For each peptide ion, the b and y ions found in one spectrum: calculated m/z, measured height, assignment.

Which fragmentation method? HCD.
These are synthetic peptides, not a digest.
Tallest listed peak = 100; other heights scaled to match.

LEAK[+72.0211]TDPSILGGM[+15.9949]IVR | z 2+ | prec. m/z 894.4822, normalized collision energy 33
175.119 16 y1
243.134 39 b2
274.187 3 y2
314.171 11 b3
387.271 3 y3
481.279 2 y9++
514.287 13 b4
529.805 3 y10++
534.307 1 y4
591.328 4 y5
615.335 3 b5
648.350 23 y6
730.362 7 b6
761.434 25 y7
874.518 7 y8
961.550 7 y9
1058.603 100 y10
1140.615 1 b10
1173.630 26 y11
1274.677 35 y12
1474.793 3 y13
1545.830 4 y14

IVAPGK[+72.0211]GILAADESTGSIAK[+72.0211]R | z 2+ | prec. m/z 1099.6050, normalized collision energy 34
175.119 21 y1
213.160 28 b2
284.197 9 b3
375.235 6 y2
446.272 13 y3
559.356 6 y4
638.387 31 b6
646.388 5 y5
695.409 5 b7
703.410 11 y6
804.457 12 y7
808.493 4 b8
891.489 26 y8
909.484 7 y17++
921.577 3 b9
958.010 47 y18++
993.529 7 y19++
1020.532 49 y9
1135.559 46 y10
1206.596 75 y11
1277.633 100 y12
1390.717 96 y13
1503.801 15 y14
1560.823 61 y15
1760.939 3 y16
1817.960 6 y17
1915.013 13 y18

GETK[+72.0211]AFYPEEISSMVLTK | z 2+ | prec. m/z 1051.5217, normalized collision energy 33
147.113 6 y1
187.071 11 b2
248.160 11 y2
288.119 6 b3
361.245 13 y3
460.313 14 y4
488.235 7 b4
559.272 12 b5
591.353 7 y5
678.385 10 y6
706.341 9 b6
765.417 20 y7
869.404 6 b7
878.502 5 y8
907.966 2 y15++
1007.544 6 y9
1136.587 6 y10
1233.640 100 y11
1396.703 37 y12
1543.771 20 y13
1614.808 14 y14

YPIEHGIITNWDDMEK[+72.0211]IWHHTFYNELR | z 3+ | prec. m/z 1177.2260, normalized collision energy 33
175.119 44 y1
261.123 17 b2
288.203 32 y2
531.289 9 y4
540.267 12 y8++
608.797 14 y9++
694.352 15 y5
777.865 10 b13++
841.420 17 y6
923.499 17 b8
942.468 54 y7
988.478 6 y14++
1079.527 100 y8
1103.505 10 y16++
1216.586 57 y9
1402.665 50 y10
1439.695 27 b12
1515.749 10 y11